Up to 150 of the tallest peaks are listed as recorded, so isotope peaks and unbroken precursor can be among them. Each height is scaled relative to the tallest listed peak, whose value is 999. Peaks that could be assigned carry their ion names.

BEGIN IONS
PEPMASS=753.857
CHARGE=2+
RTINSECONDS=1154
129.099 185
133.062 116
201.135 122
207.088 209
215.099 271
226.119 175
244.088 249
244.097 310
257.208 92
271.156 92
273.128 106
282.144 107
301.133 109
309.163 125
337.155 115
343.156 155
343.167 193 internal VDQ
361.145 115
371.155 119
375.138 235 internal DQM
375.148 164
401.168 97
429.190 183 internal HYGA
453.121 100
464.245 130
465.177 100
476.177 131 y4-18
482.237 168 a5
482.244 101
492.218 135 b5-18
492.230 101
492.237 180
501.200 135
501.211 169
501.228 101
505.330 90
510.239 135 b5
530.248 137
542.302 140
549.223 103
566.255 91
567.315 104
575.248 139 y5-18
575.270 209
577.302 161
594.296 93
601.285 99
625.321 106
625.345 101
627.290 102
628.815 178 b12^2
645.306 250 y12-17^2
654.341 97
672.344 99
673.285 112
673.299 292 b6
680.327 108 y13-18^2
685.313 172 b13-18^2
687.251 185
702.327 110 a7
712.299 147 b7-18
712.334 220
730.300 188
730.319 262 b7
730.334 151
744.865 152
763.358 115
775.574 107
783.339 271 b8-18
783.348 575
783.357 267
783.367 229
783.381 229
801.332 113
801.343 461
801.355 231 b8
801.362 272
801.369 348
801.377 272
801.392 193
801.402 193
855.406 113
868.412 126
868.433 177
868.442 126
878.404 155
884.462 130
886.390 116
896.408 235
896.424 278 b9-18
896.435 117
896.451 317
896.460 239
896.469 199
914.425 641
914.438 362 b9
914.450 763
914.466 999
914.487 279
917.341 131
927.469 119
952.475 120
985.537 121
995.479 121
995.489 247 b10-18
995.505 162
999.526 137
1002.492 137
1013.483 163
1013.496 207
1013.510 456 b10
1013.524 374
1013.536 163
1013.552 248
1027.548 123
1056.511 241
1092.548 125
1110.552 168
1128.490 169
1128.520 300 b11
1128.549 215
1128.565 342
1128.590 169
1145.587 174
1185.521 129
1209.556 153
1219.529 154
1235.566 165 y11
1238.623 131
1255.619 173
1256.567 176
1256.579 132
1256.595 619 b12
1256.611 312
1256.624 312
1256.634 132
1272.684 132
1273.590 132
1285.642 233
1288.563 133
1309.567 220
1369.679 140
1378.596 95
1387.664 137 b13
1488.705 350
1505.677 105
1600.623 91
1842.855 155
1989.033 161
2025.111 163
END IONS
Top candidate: EAATHYGAIVDQMT
Chance of being right: 99%
Mods: none
Cleavages seen: 10 of 13
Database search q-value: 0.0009
Observed mass: 1505.699 Da

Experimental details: Species: Homo sapiens. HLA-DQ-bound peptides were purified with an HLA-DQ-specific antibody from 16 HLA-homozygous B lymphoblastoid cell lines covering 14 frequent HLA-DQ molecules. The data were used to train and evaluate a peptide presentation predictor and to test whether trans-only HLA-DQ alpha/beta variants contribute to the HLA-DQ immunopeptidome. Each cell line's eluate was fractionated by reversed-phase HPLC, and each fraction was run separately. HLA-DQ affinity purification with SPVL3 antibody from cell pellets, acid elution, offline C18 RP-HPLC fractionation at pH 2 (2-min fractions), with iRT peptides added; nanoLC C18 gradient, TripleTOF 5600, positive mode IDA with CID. Protease treatment was omitted before the peptides were measured. Instrument for these spectra: TripleTOF 5600.